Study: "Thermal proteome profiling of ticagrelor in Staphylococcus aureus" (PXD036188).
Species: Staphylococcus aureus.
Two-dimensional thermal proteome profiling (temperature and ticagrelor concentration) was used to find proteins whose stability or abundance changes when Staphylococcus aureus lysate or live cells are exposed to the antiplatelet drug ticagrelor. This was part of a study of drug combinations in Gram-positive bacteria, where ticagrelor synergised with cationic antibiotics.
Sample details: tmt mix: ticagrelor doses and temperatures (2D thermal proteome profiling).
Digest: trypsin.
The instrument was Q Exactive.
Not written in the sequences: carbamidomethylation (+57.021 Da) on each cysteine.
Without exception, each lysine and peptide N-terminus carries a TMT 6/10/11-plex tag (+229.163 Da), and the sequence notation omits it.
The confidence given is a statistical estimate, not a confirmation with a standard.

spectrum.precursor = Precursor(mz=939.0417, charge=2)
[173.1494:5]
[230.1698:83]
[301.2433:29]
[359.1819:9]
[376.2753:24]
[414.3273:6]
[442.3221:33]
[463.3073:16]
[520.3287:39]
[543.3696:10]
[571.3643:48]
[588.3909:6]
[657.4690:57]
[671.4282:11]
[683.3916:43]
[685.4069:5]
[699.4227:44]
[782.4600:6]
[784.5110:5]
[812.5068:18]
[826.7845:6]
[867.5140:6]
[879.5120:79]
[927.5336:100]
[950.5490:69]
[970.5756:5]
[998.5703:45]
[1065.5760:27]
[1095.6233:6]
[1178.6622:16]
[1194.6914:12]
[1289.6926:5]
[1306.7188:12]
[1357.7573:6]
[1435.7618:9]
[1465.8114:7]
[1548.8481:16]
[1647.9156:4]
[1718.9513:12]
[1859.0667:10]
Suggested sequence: VLEQLDAPVYGSK, probability 99%
Modifications: only the fixed ones
Molecular formula: C80[13C]8H143N17[15N]2O25
Precursor error: -1.2 ppm
Explained intensity: 87%
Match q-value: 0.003
Species: Staphylococcus aureus
Precursor neutral mass: 1876.069 Da
Specificity: one end was not made by the enzyme
Order not shown by the fragments: none
Fragment annotation:
376.2753,y1
463.3073,y2
520.3287,y3
683.3916,y4
782.4600,y5
879.5120,y6
950.5490,y7
1065.5760,y8
1178.6622,y9
1306.7188,y10
1435.7618,y11
1548.8481,y12
442.3221,b2
571.3643,b3
699.4227,b4
812.5068,b5
927.5336,b6
998.5703,b7
1095.6233,b8
1194.6914,b9
1357.7573,b10
1289.6926,y10-17
301.2433,a1
414.3273,a2
543.3696,a3
671.4282,a4
784.5110,a5
970.5756,a7
230.1698,cleaved tag